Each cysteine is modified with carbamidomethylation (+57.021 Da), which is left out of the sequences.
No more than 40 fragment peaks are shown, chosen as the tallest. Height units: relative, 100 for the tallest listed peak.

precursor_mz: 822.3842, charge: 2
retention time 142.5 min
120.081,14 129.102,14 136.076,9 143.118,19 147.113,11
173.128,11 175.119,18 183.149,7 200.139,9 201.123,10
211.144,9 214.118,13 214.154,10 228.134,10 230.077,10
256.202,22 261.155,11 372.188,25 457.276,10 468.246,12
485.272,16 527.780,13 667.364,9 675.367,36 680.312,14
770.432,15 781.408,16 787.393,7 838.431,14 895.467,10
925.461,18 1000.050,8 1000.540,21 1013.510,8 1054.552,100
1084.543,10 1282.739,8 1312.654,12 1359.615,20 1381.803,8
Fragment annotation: 175.119 y1; 1013.510 y9; 1084.543 y10; 201.123 b2; 173.128 a2; 136.076 imm Y
Hits:
1. SLDDEASM[Oxidation]GLATVYR (confidence 90%)
Mods: oxidation on M8; Elemental formula: C68H110N18O27S; Theoretical neutral mass: 1642.7509 Da; Share of listed intensity explained: 11%; Backbone bonds with an ion: 4 of 14; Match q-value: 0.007; Order not shown by the fragments: S1-L2, D3-E5, S7-Y14

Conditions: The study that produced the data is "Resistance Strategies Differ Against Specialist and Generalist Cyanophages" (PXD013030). Conditions of this sample: organism: Synechococcus; treatment: cyanophage infection. For digestion, trypsin was used. Acquisition details: instrument Q Exactive, fragmentation HCD.